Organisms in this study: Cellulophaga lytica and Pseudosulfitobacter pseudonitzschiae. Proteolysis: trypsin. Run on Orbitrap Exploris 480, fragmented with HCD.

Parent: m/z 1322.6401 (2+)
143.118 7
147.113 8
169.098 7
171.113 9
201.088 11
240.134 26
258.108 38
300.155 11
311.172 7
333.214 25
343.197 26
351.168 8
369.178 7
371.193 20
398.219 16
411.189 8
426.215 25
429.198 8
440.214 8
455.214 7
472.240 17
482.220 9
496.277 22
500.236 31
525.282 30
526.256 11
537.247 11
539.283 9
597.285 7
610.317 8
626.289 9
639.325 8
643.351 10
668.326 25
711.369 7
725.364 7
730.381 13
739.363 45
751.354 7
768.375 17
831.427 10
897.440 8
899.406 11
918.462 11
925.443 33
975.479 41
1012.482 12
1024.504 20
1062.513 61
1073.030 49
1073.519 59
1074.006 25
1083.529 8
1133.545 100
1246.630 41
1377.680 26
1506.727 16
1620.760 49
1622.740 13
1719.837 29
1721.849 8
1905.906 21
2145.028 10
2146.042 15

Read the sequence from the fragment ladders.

The neutral mass is 2643.266 Da for the 2+ precursor at m/z 1322.6401.

We read the y series from the C-terminus, starting from water plus a proton (19.018):
y1 147.113: +128.095 = K
y3 333.214: +186.101 = a gap consistent with S + V
y4 496.277: +163.063 = Y
y5 643.351: +147.074 = F
y6 730.381: +87.030 = S
y7 831.427: +101.046 = T
y8 918.462: +87.035 = S
y9 975.479: +57.017 = G
y10 1062.513: +87.034 = S
y11 1133.545: +71.032 = A
y12 1246.630: +113.085 = L/I
y13 1377.680: +131.050 = M
y14 1506.727: +129.047 = E
y15 1620.760: +114.033 = N
y16 1719.837: +99.077 = V
y17 1905.906: +186.069 = W
y? 2145.028: +239.122 = an unread stretch
MH+ exceeds the last y ion by 499.24, corresponding to an unread stretch

b series, read from the N-terminus, beginning at a proton (1.007):
b2 201.088: +200.081 = a gap consistent with A + E, or C + P
b3 258.108: +57.020 = G
b4 371.193: +113.085 = L/I
b5 500.236: +129.043 = E
b6 597.285: +97.049 = P
b7 668.326: +71.041 = A
b8 739.363: +71.037 = A
b9 925.443: +186.080 = W
b10 1024.504: +99.061 = V

Reading, N- to C-terminus: (200.081 Da)GLEPAAWVNEMLASGSTSFY(186.101 Da)K (unresolved stretches are given as masses). I and L are not distinguished.

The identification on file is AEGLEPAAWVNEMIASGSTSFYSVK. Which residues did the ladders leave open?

200.081 Da is AE, whose residues add up to 200.080.
186.101 Da is SV, whose residues add up to 186.100.
Calculated mass 2643.253 Da; observed 2643.266 Da.

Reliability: confident, 99%
Interpreted peaks: 143.118: GL-CO internal, 147.113: y1, 169.098: PA internal, 171.113: GL internal, 201.088: b2, 240.134: PAA internal, 258.108: b3, 300.155: EGL internal, 333.214: y3, 343.197: a4, 369.178: EPAA internal, 371.193: b4, 426.215: PAAW internal, 429.198: EGLE internal, 472.240: a5, 482.220: b5-H2O, 496.277: y4, 500.236: b5, 525.282: PAAWV internal, 597.285: b6, 639.325: PAAWVN internal, 643.351: y5, 668.326: b7, 711.369: a8, 730.381: y6, 739.363: b8, 831.427: y7, 918.462: y8, 925.443: b9, 975.479: y9, 1024.504: b10, 1062.513: y10, 1073.030: y20 2+, 1133.545: y11, 1246.630: y12, 1377.680: y13, 1506.727: y14, 1620.760: y15, 1719.837: y16, 1905.906: y17, 2145.028: y20, 2146.042: y20 13C